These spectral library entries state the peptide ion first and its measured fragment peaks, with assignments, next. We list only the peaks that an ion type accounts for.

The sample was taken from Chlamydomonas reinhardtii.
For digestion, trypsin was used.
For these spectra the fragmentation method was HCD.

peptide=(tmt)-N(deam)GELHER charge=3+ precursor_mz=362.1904
110.071  1.000 "imm H";
112.087  0.114 "imm R-NH3";
158.092  0.092 "y1-NH3";
175.119  0.792 "y1";
221.113  0.681 "y3++";
230.170  0.360 "whole tag";
239.113  0.056 "internal-HE-CO";
249.098  0.056 "internal-HE-H2O";
251.150  0.065 "internal-LH";
267.108  0.152 "internal-HE";
277.655  0.121 "y4++";
286.150  0.063 "y2-H2O";
287.134  0.084 "y2-NH3";
304.161  0.715 "y2";
345.196  0.650 "b1";
374.223  0.086 "a2";
402.218  0.670 "b2";
424.193  0.097 "y3-NH3";
441.219  0.665 "y3";
503.265  0.673 "a3";
531.260  0.912 "b3";
554.304  0.152 "y4";
616.350  0.172 "a4";
644.346  0.104 "b4"
Confidence: 99%

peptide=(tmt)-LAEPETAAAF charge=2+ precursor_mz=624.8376
120.080  0.348 "imm F";
166.085  0.176 "y1";
230.169  0.508 "whole tag";
343.252  0.097 "b1";
414.289  0.130 "b2";
543.331  1.000 "b3";
769.425  0.315 "b5";
852.462  0.325 "b6-H2O";
870.472  0.106 "b6"
Confidence: 99%